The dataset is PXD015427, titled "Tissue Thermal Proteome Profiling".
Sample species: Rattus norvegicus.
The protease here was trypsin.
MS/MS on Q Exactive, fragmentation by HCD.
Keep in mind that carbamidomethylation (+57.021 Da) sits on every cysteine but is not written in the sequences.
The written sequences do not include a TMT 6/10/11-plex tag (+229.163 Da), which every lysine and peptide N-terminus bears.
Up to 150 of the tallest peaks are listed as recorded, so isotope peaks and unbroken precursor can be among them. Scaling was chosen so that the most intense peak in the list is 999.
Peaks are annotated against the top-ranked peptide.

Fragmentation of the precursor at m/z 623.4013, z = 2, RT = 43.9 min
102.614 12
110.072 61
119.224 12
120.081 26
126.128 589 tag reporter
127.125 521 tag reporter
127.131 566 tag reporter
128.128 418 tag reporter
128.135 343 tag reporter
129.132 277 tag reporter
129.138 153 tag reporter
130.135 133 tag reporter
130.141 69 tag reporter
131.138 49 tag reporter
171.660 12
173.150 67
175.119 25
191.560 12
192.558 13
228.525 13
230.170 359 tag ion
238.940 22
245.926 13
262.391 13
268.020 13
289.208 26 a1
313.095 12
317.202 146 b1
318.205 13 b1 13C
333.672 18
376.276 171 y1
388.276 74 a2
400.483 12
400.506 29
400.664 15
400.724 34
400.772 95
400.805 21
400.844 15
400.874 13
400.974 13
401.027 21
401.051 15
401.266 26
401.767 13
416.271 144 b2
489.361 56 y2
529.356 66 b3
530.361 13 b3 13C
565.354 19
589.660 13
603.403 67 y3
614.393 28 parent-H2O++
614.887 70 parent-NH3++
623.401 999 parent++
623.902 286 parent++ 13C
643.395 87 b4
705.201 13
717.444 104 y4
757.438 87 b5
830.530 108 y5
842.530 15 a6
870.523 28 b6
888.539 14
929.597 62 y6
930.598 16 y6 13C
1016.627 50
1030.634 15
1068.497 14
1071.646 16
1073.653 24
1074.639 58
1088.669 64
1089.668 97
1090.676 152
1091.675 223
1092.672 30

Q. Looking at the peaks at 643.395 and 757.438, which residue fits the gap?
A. The step is 114.043; asparagine (N) has residue mass 114.043 and matches it.

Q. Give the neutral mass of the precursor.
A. Result 1244.788 Da; calc: (m/z − 1.00728) × 2.

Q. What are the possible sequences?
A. SVLNNLK (confidence 99%)

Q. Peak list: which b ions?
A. b1, b2, b3, b4, b5 and b6.

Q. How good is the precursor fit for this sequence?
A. The error is +1.8 ppm relative to the theoretical m/z of 623.4002.

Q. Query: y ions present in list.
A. y1, y2, y3, y4, y5 and y6.

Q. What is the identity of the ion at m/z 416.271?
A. Assignment for m/z 416.271: b2, i.e. the first 2 residues (SV), charge 1+.